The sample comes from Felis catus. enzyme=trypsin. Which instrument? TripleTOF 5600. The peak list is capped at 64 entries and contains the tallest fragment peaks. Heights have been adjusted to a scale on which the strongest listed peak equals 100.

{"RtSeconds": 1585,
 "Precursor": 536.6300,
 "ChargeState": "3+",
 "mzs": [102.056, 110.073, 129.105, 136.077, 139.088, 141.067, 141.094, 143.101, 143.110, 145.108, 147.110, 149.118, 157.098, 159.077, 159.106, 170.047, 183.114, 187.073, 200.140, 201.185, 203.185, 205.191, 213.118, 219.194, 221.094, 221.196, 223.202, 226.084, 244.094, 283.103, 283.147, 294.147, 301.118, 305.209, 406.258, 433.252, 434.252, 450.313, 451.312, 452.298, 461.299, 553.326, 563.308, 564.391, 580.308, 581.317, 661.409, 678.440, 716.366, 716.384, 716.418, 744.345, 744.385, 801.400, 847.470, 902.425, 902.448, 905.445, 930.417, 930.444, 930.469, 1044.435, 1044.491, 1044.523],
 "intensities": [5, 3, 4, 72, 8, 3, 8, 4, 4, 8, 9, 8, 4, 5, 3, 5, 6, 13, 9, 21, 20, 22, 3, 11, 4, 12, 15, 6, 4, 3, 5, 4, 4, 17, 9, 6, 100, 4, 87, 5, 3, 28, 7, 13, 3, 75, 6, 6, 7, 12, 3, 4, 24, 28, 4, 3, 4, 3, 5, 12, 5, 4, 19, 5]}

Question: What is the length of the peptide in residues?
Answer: It has 8 residues.

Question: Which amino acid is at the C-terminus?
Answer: Residue: lysine (K).

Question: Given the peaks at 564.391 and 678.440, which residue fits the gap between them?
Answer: Subtraction gives 114.049, which matches the residue mass of asparagine (N) (114.043).

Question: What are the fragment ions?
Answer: y1 = 451.31, y2 = 564.39, y3 = 678.44, b1 = 434.25, b2 = 581.32, b3 = 744.39, b4 = 801.40, b5 = 930.44, b6 = 1044.49, y3-NH3 = 661.41, y5-NH3 = 847.47, b2-H2O = 563.31, a1 = 406.26, a2 = 553.33, a3 = 716.38, a5 = 902.45, Imm-Y = 136.08, intact tag = 305.21

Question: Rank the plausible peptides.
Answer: {"(+304.21)-EFYGENIK(+304.21)": 0.99}

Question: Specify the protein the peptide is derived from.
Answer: Aldehyde dehydrogenase (ALDH3A2, A0ABI7XY13), residues 267 to 274.